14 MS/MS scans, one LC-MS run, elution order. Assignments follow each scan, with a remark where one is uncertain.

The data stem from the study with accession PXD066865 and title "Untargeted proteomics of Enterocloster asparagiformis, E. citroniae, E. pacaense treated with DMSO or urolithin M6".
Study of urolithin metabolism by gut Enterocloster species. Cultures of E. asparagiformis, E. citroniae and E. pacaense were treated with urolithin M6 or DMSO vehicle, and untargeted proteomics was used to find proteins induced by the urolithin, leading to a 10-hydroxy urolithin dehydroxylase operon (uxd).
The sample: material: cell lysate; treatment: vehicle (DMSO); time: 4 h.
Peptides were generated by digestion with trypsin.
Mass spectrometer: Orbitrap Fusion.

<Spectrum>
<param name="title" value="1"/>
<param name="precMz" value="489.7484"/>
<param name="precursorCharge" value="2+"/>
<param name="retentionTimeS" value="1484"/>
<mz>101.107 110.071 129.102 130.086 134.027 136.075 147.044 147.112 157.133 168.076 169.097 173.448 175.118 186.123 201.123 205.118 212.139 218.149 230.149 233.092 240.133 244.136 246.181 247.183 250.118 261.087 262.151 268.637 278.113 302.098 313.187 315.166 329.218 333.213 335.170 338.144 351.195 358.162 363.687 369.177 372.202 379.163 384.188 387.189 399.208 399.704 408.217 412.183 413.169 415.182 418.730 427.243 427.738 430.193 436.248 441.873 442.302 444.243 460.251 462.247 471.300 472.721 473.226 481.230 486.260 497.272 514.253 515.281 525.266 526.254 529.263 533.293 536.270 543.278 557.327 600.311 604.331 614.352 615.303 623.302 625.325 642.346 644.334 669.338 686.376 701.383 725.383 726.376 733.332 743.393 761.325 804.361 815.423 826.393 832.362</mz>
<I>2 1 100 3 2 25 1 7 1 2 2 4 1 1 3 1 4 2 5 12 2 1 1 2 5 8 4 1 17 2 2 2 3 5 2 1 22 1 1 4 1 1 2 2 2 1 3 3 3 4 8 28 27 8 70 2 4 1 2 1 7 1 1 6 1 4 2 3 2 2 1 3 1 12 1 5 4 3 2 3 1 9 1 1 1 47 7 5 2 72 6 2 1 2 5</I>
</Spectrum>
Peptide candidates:
1. YNPAAEK[+58.0055]K (confidence 75%)
Marked peaks:
- 129.102: y1-H2O+
- 701.383: y6+
- 136.075: imm Y
- 351.195: y6++
- 278.113: b2+
- 261.087: b2-NH3+
- 147.112: y1+
- 481.230: p-NH3++
- 333.213: y2+
- 250.118: a2+
- 369.177: PAAE internal
- 604.331: y5+
- 533.293: y4+
- 130.086: y1-NH3+
- 408.217: y7++
- 515.281: y4-H2O+
- 240.133: PAA internal
- 399.208: y7-H2O++
- 387.189: AEK[+58.0055] internal
- 101.107: imm K
- 444.243: y3-H2O+
- 815.423: y7+
- 399.704: y7-NH3++

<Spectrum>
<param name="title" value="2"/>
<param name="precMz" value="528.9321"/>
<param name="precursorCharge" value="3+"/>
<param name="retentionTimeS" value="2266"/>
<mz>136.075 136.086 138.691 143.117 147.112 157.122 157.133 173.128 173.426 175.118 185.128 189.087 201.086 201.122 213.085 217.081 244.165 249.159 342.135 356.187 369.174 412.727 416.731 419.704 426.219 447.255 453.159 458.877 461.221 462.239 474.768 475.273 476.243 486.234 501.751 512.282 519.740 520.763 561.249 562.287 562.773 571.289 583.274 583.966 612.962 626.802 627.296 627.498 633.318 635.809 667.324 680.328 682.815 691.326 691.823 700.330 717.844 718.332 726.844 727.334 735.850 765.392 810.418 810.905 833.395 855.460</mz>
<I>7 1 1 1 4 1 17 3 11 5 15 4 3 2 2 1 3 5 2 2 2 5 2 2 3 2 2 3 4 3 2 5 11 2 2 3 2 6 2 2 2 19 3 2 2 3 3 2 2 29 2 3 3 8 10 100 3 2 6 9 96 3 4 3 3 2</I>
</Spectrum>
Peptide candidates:
1. IAEETSELREHNR as its M+1 isotope (confidence 99%)
Elemental formula: C64H106N22O25
Bonds covered: 9 of 12
Marked peaks:
- 700.330: y11++
- 735.850: y12++
- 635.809: y10++
- 571.289: y9++
- 157.133: a2+
- 185.128: b2+
- 691.823: y11-NH3++
- 727.334: y12-NH3++
- 691.326: y11-H2O++
- 726.844: y12-H2O++
- 520.763: y8++
- 175.118: y1+
- 412.727: y6++
- 189.087: TS internal
- 626.802: y10-H2O++
- 627.296: y10-NH3++
- 426.219: y3+
- 201.086: AE internal
- 356.187: y5++
- 562.773: y9-NH3++
- 562.287: y9-H2O++
- 217.081: SE internal

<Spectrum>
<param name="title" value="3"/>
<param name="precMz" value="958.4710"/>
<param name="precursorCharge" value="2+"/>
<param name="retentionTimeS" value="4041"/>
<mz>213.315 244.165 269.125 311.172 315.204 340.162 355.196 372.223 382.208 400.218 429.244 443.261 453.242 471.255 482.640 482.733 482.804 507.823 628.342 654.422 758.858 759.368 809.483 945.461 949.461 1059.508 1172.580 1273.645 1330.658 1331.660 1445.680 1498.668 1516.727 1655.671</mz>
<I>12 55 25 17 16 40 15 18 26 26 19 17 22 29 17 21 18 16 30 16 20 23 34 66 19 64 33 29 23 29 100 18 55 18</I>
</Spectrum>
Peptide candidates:
1. AGLSAAN[+0.9840]GTLNSTEAQNAPK (confidence 90%)
Elemental formula: C78H130N24O32
Bonds covered: 11 of 19
Marked peaks:
- 1445.680: y14+
- 945.461: y9+
- 1059.508: y10+
- 1516.727: y15+
- 244.165: y2+
- 1172.580: y11+
- 628.342: y6+
- 1331.660: y13+ isotope
- 471.255: b6+
- 1273.645: y12+
- 382.208: b5-H2O+
- 400.218: b5+
- 1330.658: y13+
- 453.242: b6-H2O+
- 758.858: y15++
- 429.244: y4+
- 949.461: p-H2O++
- 372.223: a5+
- 311.172: b4-H2O+
- 443.261: a6+
- 315.204: y3+

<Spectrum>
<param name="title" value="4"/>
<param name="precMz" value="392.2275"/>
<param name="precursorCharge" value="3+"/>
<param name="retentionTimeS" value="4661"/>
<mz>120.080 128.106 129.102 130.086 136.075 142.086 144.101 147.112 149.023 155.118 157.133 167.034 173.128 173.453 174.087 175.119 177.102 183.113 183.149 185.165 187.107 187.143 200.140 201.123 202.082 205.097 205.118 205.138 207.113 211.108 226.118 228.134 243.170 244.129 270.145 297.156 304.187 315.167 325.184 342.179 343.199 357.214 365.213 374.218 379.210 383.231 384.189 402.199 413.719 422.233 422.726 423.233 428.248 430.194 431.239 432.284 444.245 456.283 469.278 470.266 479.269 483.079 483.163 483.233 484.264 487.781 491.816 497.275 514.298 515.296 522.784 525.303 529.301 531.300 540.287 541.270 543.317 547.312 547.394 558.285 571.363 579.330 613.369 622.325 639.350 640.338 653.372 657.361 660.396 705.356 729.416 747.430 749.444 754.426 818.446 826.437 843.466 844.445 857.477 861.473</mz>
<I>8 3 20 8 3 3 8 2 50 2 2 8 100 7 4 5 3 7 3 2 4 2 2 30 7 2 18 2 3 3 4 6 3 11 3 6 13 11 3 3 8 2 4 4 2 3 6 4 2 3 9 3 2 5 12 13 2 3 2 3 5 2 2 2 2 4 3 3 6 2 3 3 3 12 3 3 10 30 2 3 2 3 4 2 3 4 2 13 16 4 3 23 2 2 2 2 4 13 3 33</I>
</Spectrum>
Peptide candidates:
1. ISLNSIDKVK[+58.0055] (confidence 35%)
2. ISLNSIDK[+58.0055]VK (confidence 30%)
Marked peaks, taking the likeliest candidate:
- 173.128: a2+
- 861.473: y7+
- 201.123: b2+
- 547.312: y4+
- 747.430: y6+
- 205.118: y1+
- 660.396: y5+
- 304.187: y2+
- 844.445: y7-NH3+
- 432.284: y3+
- 431.239: y7++
- 531.300: y9++
- 315.167: SLN internal
- 244.129: DK internal
- 422.726: y7-NH3++
- 343.199: DKV internal
- 202.082: NS internal
- 183.113: b2-H2O+
- 228.134: LN internal
- 297.156: SLN-H2O internal
- 430.194: NSID internal
- 479.269: y8-NH3++
- 487.781: y8++
- 374.218: y6++
- 174.087: NS-CO internal
- 402.199: SLNS internal
- 187.107: y1-H2O+
- 843.466: y7-H2O+
- 365.213: y6-H2O++
- 456.283: IDKV internal
- 522.784: y9-NH3++
- 422.233: y7-H2O++
- 529.301: y4-H2O+
- 729.416: y6-H2O+
- 497.275: b5-H2O+
- 428.248: b4+
- 444.245: SIDK internal
- 357.214: IDK internal
- 200.140: LN-CO internal

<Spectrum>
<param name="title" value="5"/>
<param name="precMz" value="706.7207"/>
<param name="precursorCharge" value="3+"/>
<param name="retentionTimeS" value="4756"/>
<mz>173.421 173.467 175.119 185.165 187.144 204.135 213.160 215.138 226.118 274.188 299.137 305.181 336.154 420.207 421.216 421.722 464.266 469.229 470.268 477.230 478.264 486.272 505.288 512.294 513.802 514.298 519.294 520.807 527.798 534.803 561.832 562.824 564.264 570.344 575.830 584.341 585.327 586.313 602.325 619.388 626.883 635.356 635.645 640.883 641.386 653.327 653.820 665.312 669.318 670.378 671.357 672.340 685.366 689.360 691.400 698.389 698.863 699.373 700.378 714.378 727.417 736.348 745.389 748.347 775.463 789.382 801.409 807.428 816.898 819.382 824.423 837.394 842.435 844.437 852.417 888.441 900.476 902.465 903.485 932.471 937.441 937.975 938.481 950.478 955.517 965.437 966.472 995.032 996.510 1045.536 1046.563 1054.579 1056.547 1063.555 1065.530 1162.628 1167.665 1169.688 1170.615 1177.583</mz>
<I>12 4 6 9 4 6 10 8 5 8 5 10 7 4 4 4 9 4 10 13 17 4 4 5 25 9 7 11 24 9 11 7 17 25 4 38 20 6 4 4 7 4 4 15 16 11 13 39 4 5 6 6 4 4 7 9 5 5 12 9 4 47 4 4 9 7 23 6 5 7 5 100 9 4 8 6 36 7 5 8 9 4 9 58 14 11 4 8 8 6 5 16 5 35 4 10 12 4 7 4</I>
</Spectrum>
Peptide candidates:
1. KNQVDKEIVILTATSGDTGK as its M+1 isotope (confidence 99%)
Elemental formula: C90H157N25O33
Bonds covered: 14 of 19
Marked peaks:
- 837.394: y9+
- 950.478: y10+
- 736.348: y8+
- 665.312: y7+
- 584.341: b10++
- 1063.555: y11+
- 527.798: b9++
- 564.264: y6+
- 478.264: b8++
- 641.386: b11++ isotope
- 1054.579: b9+
- 640.883: b11++
- 955.517: b8+
- 477.230: y5+
- 700.378: p-H2O+++
- 1167.665: b10+
- 305.181: y3+
- 1162.628: y12+
- 470.268: b4+
- 213.160: IV internal
- 185.165: IV-CO internal
- 842.435: b7+
- 938.481: b8-NH3+
- 215.138: LT internal
- 995.032: y19++
- 932.471: y10-H2O+
- 819.382: y9-H2O+
- 691.400: b12++
- 519.294: b9-NH3++
- 1045.536: y11-H2O+
- 204.135: y2+
- 226.118: b2-NH3+
- 824.423: b7-H2O+
- 187.144: LT-CO internal
- 421.722: b7++
- 420.207: y4+
- 575.830: b10-NH3++

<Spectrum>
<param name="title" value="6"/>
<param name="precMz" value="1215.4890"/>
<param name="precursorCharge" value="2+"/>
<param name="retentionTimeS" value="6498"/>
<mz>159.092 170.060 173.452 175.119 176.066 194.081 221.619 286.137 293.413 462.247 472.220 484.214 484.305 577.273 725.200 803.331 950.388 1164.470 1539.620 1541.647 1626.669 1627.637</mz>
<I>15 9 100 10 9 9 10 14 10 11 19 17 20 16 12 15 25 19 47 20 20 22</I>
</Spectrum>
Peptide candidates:
1. VGEWSEDSPDYDVDEEDTWR as its M+1 isotope (confidence 90%)
Elemental formula: C104H141N25O43
Bonds covered: 9 of 19
Marked peaks:
- 1539.620: y12+
- 950.388: y7+
- 1626.669: y13+
- 1164.470: y9+
- 472.220: b4+
- 577.273: y4+
- 159.092: imm W
- 803.331: b7+
- 286.137: b3+
- 462.247: y3+
- 175.119: y1+

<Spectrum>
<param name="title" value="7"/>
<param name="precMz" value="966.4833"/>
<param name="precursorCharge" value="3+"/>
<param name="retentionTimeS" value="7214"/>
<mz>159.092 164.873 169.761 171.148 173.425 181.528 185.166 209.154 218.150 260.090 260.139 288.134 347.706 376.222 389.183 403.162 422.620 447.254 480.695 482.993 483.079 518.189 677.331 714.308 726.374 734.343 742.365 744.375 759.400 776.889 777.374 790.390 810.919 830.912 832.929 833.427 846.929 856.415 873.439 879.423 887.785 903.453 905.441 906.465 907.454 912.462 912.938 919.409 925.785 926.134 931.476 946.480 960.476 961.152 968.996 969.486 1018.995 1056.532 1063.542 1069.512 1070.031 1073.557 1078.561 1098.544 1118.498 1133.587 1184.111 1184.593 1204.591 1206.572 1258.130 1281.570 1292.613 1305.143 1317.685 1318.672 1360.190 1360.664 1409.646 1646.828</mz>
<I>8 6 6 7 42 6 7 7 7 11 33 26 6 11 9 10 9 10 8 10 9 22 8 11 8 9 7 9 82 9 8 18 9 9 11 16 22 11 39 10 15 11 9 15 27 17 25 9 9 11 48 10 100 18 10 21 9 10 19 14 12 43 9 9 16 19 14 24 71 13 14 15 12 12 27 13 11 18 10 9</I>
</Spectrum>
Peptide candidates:
1. TWDDLTKEEYKGLIMLSNPNTAGTAK as its M+1 isotope (confidence 99%)
Elemental formula: C127H202N32O43S
Bonds covered: 16 of 25
Marked peaks:
- 960.476: y10+
- 759.400: y8+
- 1204.591: y12+
- 1073.557: y11+
- 873.439: y9+
- 260.139: a2+
- 1317.685: y13+
- 288.134: b2+
- 846.929: b14++
- 518.189: b4+
- 1133.587: y21++
- 790.390: b13++
- 912.462: b15++
- 1118.498: b9+
- 1281.570: b10+
- 1069.512: b18++
- 1305.143: y24++
- 376.222: y4+
- 903.453: b15-H2O++
- 856.415: y9-NH3+
- 714.308: b6-H2O+
- 447.254: y5+
- 1409.646: b11+
- 403.162: b3+
- 1056.532: y11-NH3+
- 968.996: b16++
- 159.092: imm W
- 742.365: y8-NH3+
- 218.150: y2+

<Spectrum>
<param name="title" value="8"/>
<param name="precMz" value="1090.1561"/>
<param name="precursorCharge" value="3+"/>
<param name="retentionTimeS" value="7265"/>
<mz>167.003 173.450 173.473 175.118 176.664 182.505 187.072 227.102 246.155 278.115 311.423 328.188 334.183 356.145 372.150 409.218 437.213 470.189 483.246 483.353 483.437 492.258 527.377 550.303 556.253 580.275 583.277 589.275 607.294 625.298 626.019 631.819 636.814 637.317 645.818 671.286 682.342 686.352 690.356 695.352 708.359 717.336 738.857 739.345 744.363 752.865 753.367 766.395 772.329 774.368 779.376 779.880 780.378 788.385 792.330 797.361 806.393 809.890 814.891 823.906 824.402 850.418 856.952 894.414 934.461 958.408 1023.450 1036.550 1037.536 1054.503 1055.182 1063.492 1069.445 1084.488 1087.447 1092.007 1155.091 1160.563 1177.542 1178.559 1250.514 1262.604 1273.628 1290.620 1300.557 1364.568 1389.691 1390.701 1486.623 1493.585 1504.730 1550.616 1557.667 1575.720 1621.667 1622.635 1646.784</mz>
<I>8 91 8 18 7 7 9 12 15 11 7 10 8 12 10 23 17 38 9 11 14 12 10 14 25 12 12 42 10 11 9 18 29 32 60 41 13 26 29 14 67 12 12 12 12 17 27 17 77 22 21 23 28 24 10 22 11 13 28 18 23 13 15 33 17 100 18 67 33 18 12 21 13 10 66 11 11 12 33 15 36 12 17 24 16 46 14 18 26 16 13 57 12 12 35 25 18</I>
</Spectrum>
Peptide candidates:
1. ELHGIGTPEENLVDAAAGENYEWTDM[+15.9949]YAR as its M+1 isotope (confidence 98%)
Elemental formula: C141H207N37O51S
Bonds covered: 23 of 28
Marked peaks:
- 958.408: y7+
- 772.329: y6+
- 708.359: b7+
- 1087.447: y8+
- 645.818: b12++
- 1550.616: y12+
- 1364.568: y10+
- 589.275: b11++
- 671.286: y5+
- 470.189: PEEN internal
- 1250.514: y9+
- 1621.667: y13+
- 894.414: y7-CH4SO+
- 1177.542: b11+
- 637.317: b12-H2O++ isotope
- 690.356: b7-H2O+
- 636.814: b12-H2O++
- 814.891: b16-H2O++
- 780.378: b15-NH3++ isotope
- 753.367: b14++ isotope
- 1486.623: y12-CH4SO+
- 686.352: b13-H2O++
- 556.253: y4+
- 788.385: b15++
- 1290.620: b12+
- 779.880: b15-NH3++
- 409.218: y3+
- 824.402: b16++ isotope
- 1063.492: b10+
- 779.376: b15-H2O++
- 1023.450: y8-CH4SO+
- 1390.701: b13+ isotope
- 175.118: y1+
- 823.906: b16++
- 1646.784: b16+
- 437.213: b4+
- 934.461: b9+
- 752.865: b14++
- 1493.585: y11+
- 1300.557: y10-CH4SO+
- 246.155: y2+
- 695.352: b13++
- 550.303: b5+
- 1389.691: b13+
- 1069.445: y8-H2O+
- 682.342: PEENLV internal
- 850.418: b17-H2O++
- 1504.730: b14+
- 227.102: PE internal
- 580.275: b11-H2O++
- 356.145: PEE internal
- 492.258: y4-CH4SO+
- 744.363: b14-NH3++
- 278.115: NY internal
- 328.188: LVD internal
- 372.150: AGEN internal
- 187.072: DA internal

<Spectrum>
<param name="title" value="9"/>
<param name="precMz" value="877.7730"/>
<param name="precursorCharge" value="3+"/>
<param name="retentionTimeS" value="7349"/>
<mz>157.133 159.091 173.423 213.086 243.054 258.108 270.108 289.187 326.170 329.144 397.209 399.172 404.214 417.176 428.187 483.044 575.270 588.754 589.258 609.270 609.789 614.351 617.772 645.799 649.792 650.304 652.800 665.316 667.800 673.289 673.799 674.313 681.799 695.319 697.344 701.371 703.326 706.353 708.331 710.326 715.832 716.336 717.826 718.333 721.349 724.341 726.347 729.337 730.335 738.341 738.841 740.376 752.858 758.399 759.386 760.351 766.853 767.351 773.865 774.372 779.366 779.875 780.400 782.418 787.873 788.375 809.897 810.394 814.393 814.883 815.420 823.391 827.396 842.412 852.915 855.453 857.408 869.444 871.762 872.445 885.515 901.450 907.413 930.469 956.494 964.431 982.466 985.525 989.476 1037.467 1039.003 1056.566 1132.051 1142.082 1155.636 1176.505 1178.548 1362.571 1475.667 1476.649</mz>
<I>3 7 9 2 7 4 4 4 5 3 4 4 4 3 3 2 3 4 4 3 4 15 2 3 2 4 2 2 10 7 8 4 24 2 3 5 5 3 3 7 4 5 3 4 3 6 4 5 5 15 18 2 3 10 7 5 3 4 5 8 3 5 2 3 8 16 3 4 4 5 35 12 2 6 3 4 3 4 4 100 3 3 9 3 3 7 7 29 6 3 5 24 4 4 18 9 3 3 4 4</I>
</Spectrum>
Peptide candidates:
1. GAEAM[+15.9949]RQFGPDWIVAIGGGSPIDAAK as its M+1 isotope (confidence 99%)
Elemental formula: C116H180N32O36S
Bonds covered: 17 of 25
Marked peaks:
- 872.445: y10+
- 815.420: y9+
- 985.525: y11+
- 1056.566: y12+
- 681.799: b12++
- 1155.636: y13+
- 738.841: b13++ isotope
- 788.375: b14++ isotope
- 738.341: b13++
- 614.351: y6+
- 823.391: b15++
- 758.399: y8+
- 1176.505: b11+
- 907.413: b8+
- 787.873: b14++
- 673.289: b12-NH3++
- 964.431: b9+
- 159.091: imm W
- 760.351: b7+
- 701.371: y7+
- 814.883: b15-NH3++
- 729.337: b13-H2O++
- 326.170: PID internal
- 1475.667: b13+
- 258.108: b3+
- 397.209: PIDA internal
- 270.108: GPD internal
- 404.214: y4+
- 589.258: b11++ isotope
- 289.187: y3+
- 588.754: b11++
- 871.762: p-NH3+++
- 814.393: b15-H2O++
- 1362.571: b12+
- 779.366: b14-NH3++
- 329.144: b4+
- 417.176: FGPD internal
- 213.086: PD internal

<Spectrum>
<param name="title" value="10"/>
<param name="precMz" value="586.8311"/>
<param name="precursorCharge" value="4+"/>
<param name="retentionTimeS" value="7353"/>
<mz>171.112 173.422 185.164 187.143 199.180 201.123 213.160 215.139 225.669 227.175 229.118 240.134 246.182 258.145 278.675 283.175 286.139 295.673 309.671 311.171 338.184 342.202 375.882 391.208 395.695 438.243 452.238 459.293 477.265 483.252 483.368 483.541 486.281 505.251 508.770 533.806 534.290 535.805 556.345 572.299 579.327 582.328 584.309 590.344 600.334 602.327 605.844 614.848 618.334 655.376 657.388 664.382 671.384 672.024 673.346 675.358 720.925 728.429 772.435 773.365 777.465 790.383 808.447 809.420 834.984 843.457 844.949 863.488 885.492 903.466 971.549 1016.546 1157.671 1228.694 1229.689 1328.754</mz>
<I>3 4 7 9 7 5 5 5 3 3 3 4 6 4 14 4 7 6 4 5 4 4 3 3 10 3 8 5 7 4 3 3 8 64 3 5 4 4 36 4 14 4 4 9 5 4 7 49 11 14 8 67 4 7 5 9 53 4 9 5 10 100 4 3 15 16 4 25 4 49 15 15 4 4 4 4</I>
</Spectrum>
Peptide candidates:
1. RYANIGDIIVASVKDATPGGVVK as its M+1 isotope (confidence 99%)
Elemental formula: C104H175N29O32
Bonds covered: 16 of 22
Marked peaks:
- 790.383: b7+
- 664.382: y14++
- 505.251: b4+
- 720.925: y15++
- 903.466: b8+
- 614.848: y13++
- 556.345: y6+
- 863.488: y18++
- 843.457: y9+
- 971.549: y10+
- 834.984: y17++
- 1016.546: b9+
- 655.376: y14-H2O++
- 579.327: y12++
- 278.675: y6++
- 618.334: b5+
- 777.465: y16++
- 395.695: b7++
- 590.344: a5+
- 675.358: b6+
- 452.238: b8++
- 657.388: y7+
- 486.281: y10++
- 185.164: IV-CO internal
- 605.844: y13-H2O++
- 286.139: IGD internal
- 199.180: II-CO internal
- 246.182: y2+
- 201.123: DI-CO internal
- 459.293: y5+
- 311.171: PGGV internal
- 773.365: b7-NH3+
- 213.160: IV internal
- 240.134: VAS-H2O internal
- 1229.689: y13+ isotope
- 1228.694: y13+
- 728.429: y8+
- 309.671: b5++
- 342.202: DII internal
- 808.447: b15++
- 582.328: p-NH3++++
- 258.145: VAS internal
- 338.184: b6++
- 391.208: b3+
- 171.112: IG internal
- 227.175: II internal
- 229.118: DI internal

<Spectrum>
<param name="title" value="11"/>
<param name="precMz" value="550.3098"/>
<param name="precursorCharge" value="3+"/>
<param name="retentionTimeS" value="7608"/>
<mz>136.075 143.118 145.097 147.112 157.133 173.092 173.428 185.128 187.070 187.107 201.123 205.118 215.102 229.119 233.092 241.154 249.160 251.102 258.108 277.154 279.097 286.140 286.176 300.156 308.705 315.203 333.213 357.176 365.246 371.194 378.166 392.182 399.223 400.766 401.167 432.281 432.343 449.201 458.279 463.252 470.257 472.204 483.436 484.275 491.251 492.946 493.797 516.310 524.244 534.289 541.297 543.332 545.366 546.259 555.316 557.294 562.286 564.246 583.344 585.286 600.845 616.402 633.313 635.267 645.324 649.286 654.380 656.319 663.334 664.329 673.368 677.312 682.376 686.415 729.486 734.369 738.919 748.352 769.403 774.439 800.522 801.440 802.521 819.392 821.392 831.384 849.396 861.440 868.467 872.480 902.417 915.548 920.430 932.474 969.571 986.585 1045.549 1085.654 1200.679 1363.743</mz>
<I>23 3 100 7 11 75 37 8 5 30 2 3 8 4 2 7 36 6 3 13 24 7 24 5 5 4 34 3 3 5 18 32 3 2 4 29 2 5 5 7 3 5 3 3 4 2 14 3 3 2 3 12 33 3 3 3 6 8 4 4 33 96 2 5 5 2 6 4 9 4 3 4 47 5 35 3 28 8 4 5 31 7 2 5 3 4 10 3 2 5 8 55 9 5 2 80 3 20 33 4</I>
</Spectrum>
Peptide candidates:
1. TALYDVADAIALVKK[+58.0055] (confidence 40%)
2. TALYDVADAIALVK[+58.0055]K (confidence 35%)
Marked peaks, taking the likeliest candidate:
- 145.097: a2+
- 616.402: y5+
- 986.585: y9+
- 173.092: b2+
- 915.548: y8+
- 682.376: y12++
- 249.160: LY-CO internal
- 729.486: y6+
- 333.213: y2+
- 600.845: y11++
- 1200.679: y11+
- 545.366: y4+
- 392.182: LYD internal
- 800.522: y7+
- 187.107: y1-H2O+
- 432.281: y3+
- 738.919: y13++
- 286.176: b3+
- 279.097: YD internal
- 136.075: imm Y
- 1085.654: y10+
- 378.166: YDV internal
- 493.797: y9++
- 277.154: LY internal
- 543.332: y10++
- 157.133: AL-CO internal
- 849.396: b8+
- 663.334: b6+
- 920.430: b9+
- 215.102: DV internal
- 185.128: AL internal
- 902.417: b9-H2O+
- 286.140: DVA internal
- 251.102: YD-CO internal
- 645.324: b6-H2O+
- 449.201: YDVA internal
- 458.279: y8++
- 300.156: DAI internal
- 774.439: y14++
- 187.070: AD internal
- 371.194: ADAI internal
- 308.705: y5++
- 315.203: y2-H2O+
- 401.167: DVAD internal
- 491.251: LYDV internal
- 831.384: b8-H2O+
- 1363.743: y12+
- 546.259: b5-H2O+
- 365.246: y6++
- 673.368: y12-H2O++
- 258.108: ADA internal
- 205.118: y1+
- 357.176: VADA internal
- 734.369: b7+
- 400.766: y7++
- 492.946: y13+++

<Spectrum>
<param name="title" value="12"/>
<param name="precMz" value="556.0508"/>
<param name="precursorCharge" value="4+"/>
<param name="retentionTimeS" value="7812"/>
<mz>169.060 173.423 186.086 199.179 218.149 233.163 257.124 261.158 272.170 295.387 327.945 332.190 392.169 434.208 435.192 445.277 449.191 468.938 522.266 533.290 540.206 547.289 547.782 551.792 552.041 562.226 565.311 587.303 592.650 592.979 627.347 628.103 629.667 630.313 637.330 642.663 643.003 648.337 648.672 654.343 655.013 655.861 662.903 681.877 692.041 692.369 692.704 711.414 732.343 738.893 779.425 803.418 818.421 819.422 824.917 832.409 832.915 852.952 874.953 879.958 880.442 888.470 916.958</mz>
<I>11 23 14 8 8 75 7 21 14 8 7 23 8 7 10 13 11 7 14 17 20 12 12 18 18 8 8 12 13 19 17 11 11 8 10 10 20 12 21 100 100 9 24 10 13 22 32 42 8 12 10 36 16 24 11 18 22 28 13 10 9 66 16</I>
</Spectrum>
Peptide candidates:
1. FLGQAVENPVRPFVAILGGAK and a calcium ion in place of two protons (+37.947 Da), position not fixed by the fragments (confidence 90%)
Marked peaks:
- 654.343: y19+++
- 233.163: a2+
- 888.470: y17++
- 711.414: y14-NH3++
- 803.418: y15++
- 692.704: y20+++ 2nd isotope
- 852.952: y16++
- 662.903: y13++
- 332.190: y4+
- 832.915: b15++ isotope
- 692.369: y20+++ isotope
- 261.158: b2+
- 592.979: y17+++ isotope
- 832.409: b15++
- 552.041: p-NH3++++ isotope
- 551.792: p-NH3++++
- 186.086: GQ internal
- 445.277: y5+
- 692.041: y20+++
- 592.650: y17+++
- 880.442: b16-NH3++
- 218.149: y2+
- 257.124: GQA internal

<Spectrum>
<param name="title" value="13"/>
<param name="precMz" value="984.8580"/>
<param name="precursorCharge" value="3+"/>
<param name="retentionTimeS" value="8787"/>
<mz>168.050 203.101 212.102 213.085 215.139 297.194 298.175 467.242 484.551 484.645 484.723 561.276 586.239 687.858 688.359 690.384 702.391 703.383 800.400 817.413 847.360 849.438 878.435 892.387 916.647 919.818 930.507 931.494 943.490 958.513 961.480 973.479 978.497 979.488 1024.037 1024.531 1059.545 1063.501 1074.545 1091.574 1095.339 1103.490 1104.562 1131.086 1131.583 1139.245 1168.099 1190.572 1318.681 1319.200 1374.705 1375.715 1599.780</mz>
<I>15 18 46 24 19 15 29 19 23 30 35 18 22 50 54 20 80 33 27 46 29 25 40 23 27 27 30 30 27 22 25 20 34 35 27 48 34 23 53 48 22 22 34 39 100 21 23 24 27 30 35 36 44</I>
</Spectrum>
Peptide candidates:
1. TTIFNLLTGVYKPDAGSIELDGVNVTGR as its M+2 isotope (confidence 90%)
Elemental formula: C131H212N34O43
Bonds covered: 9 of 27
Marked peaks:
- 1131.583: y22++ isotope
- 702.391: y7+
- 1074.545: y21++
- 1024.531: y20++ isotope
- 817.413: y8+
- 1599.780: y16+
- 1131.086: y22++
- 1374.705: y26++
- 1059.545: y10+
- 978.497: p-NH3+++
- 930.507: y9+
- 298.175: b3-H2O+
- 1024.037: y20++
- 800.400: y16++
- 690.384: b6+
- 203.101: b2+

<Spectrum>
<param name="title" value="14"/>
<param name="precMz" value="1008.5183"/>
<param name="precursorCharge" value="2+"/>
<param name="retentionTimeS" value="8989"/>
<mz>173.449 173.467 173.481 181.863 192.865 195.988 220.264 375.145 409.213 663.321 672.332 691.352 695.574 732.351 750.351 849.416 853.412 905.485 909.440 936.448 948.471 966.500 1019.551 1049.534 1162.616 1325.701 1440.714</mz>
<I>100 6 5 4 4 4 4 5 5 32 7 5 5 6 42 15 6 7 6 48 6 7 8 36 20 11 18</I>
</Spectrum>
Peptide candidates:
1. LGASFVDYLLSVSPGGYNR as its M+1 isotope (confidence 90%)
Elemental formula: C92H139N23O28
Bonds covered: 8 of 18
Marked peaks:
- 936.448: y9+
- 750.351: y7+
- 1049.534: y10+
- 663.321: y6+
- 1162.616: y11+
- 1440.714: y13+
- 849.416: y8+
- 1325.701: y12+
- 672.332: b7-H2O+
- 966.500: b9+
- 732.351: y7-H2O+
- 948.471: b9-H2O+
- 853.412: b8+